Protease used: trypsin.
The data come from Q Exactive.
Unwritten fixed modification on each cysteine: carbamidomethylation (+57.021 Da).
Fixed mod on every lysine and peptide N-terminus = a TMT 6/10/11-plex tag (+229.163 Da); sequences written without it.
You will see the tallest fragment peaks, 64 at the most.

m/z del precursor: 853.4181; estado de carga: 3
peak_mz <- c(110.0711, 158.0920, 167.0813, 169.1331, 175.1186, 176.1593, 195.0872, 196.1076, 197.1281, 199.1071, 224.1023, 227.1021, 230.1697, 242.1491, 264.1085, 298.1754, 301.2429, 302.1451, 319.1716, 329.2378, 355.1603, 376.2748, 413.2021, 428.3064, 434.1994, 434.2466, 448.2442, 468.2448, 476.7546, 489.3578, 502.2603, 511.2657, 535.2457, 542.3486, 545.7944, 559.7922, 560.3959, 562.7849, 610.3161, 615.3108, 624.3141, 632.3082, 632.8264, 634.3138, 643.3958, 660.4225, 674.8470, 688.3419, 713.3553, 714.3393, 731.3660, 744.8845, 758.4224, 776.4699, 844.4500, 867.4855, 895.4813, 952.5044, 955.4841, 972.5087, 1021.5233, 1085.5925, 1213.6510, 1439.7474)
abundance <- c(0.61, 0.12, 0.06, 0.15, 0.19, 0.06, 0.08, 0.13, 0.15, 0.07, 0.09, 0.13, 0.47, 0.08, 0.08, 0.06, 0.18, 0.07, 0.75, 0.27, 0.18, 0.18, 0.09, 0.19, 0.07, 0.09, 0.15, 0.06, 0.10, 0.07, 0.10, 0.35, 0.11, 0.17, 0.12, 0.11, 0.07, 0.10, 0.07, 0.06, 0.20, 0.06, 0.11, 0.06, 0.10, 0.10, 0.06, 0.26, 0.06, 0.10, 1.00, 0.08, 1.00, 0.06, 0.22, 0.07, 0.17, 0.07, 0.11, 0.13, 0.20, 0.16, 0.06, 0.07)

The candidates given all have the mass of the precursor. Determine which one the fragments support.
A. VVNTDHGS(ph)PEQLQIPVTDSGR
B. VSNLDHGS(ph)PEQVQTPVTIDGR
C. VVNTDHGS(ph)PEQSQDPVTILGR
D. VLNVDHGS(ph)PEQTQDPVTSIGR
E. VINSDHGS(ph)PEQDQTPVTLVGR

The answer is VVNTDHGS(ph)PEQLQIPVTDSGR, option A. Count the b and y ions that match: 20 for A, 11 for B, 13 for C, 4 for D and 11 for E.

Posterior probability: 99%
Peak identities:
758.42: b5+
731.37: y7+
319.17: y3+
110.07: immonium H
230.17: intact tag
511.27: b8-H3PO4++
329.24: b1+
688.34: b11-H3PO4++
844.45: y8+
1021.52: b8-H3PO4+
624.31: b10-H3PO4++
175.12: y1+
428.31: b2+
355.16: internal PEQ
301.24: a1+
542.35: b3+
895.48: b6+
1085.59: y10+
448.24: b6++
169.13: internal PV-CO
197.13: internal PV
972.51: y9+
227.10: internal PE
158.09: y1-NH3+
559.79: b9-H3PO4++
535.25: y5+
955.48: y9-NH3+
714.34: y7-NH3+
643.40: b4+
476.75: b7++
413.20: internal PVTD
242.15: internal QL
195.09: internal HG
744.88: b12-H3PO4++
867.49: a6+
199.11: internal PE-CO
302.15: y3-NH3+
1439.75: y13+
952.50: b7+
434.20: y4+
634.31: y6+
713.36: y7-H2O+
1213.65: y11+
468.24: b7-NH3++
298.18: internal PVT